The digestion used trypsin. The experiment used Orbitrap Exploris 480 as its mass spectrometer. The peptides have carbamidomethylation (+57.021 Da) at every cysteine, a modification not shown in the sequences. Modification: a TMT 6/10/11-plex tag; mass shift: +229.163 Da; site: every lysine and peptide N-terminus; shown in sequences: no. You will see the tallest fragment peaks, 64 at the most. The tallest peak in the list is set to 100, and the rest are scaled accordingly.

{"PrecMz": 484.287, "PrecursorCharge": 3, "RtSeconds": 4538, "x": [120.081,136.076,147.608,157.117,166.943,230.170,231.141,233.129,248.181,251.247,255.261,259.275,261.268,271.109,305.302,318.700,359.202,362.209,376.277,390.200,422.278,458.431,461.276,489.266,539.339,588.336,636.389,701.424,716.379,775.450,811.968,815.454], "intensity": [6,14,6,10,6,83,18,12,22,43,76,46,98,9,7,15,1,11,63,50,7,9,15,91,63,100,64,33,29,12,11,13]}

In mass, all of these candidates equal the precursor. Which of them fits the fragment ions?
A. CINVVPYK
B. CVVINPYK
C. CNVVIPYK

CVVINPYK, option B.

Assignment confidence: near certain
What each peak is: imm Y at 136.076, intact tag at 230.170, y3^2+ at 318.700, a1 at 362.209, y1 at 376.277, b1 at 390.200, a2 at 461.276, b2 at 489.266, y2 at 539.339, b3 at 588.336, y3 at 636.389, b4 at 701.424, b5 at 815.454